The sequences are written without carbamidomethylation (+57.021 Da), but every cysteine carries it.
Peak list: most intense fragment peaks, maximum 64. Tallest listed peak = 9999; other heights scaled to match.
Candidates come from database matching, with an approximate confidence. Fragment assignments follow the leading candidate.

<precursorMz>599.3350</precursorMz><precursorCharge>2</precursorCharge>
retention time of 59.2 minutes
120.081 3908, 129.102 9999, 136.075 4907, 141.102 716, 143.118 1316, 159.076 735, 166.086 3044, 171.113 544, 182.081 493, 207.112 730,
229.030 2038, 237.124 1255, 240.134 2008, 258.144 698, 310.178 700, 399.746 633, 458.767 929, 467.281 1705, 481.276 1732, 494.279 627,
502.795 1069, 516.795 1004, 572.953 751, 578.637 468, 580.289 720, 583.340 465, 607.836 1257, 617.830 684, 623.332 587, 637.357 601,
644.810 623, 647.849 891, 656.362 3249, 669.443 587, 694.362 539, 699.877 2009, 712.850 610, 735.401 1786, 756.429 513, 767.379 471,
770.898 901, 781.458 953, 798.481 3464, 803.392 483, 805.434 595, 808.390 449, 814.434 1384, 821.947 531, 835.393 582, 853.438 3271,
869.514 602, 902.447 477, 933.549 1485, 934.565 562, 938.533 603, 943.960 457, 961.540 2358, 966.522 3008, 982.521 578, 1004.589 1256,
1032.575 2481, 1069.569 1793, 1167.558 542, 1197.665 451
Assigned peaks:
imm. F: 120.081
imm. Y: 136.075
y1: 166.086
y2: 237.124
b7^2: 399.746
b8^2: 481.276
b9^2: 516.795
b6: 669.443
b7-17: 781.458
b7: 798.481
a8: 933.549
b8: 961.540
y8: 982.521
a9: 1004.589
b9: 1032.575
y9: 1069.569
precursor: 1197.665
Ranking:
#1 KSLRIAEYAF (99%)
Mass error: +0.1 ppm | Protein match: Isocitrate dehydrogenase [NAD] subunit gamma, mitochondrial (IDH3G, P51553) | Precursor neutral mass: 1196.655 Da

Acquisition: Sampled organism(s): Homo sapiens. Experimental condition: material: frontal cortex; clinical group: Alzheimer's disease. Proteins were digested with Lys-N. The spectra come from Orbitrap Eclipse, and fragmentation was by HCD.